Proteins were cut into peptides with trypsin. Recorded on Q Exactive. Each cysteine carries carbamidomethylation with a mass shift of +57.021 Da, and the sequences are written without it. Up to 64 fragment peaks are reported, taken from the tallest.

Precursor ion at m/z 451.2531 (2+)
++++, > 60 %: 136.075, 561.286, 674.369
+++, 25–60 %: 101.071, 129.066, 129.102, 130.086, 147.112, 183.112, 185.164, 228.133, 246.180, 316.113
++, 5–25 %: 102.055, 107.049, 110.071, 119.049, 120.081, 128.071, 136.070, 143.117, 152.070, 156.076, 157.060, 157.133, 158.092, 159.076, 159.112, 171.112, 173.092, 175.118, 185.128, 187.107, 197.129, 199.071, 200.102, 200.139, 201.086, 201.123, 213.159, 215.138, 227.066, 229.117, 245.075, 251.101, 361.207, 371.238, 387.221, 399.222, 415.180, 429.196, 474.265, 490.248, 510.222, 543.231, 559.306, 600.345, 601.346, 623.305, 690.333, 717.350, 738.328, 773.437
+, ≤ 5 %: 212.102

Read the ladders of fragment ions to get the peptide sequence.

The precursor sits at m/z 451.2531 with charge 2+, so the neutral mass is 900.492 Da.

The y ions, taken from the C-terminus, build up from water plus a proton (19.018):
y1 147.112: +128.094 = K
y2 246.180: +99.068 = V
y3 361.207: +115.027 = D
y4 490.248: +129.041 = E
y5 561.286: +71.038 = A
y6 674.369: +113.083 = L/I
y7 773.437: +99.068 = V
Taking the last y ion from MH+ leaves 128.06 = possibly Q, or A + G (order not shown)

b series, read from the N-terminus, starting from a proton (1.007):
b? 129.066: +128.059 = possibly Q, or A + G (order not shown)
b? 228.133: +99.067 = V

Partial sequence: [128.059]VLAEDVK. Leu and Ile weigh the same, so both are written L.

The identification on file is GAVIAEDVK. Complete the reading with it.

Gap 128.059 -> GA (128.059)
Total: 900.492 Da calculated, 900.492 Da from the precursor.

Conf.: 99%
Annotated peaks:
m/z 147.11: y1
m/z 246.18: y2
m/z 361.21: y3
m/z 490.25: y4
m/z 561.29: y5
m/z 674.37: y6
m/z 773.44: y7
m/z 387.22: y7++
m/z 129.07: b2
m/z 228.13: b3
m/z 129.10: y1-H2O
m/z 130.09: y1-NH3
m/z 101.07: a2
m/z 200.14: a3
m/z 143.12: int(AV-CO)
m/z 157.13: int(IA-CO)
m/z 171.11: int(AV)
m/z 173.09: int(AE-CO)
m/z 185.13: int(IA)
m/z 185.16: int(VI-CO)
m/z 201.09: int(AE)
m/z 213.16: int(VI)
m/z 227.07: int(ED-H2O)
m/z 245.08: int(ED)
m/z 316.11: int(AED)
m/z 415.18: int(AEDV)
m/z 429.20: int(IAED)
m/z 102.06: imm. E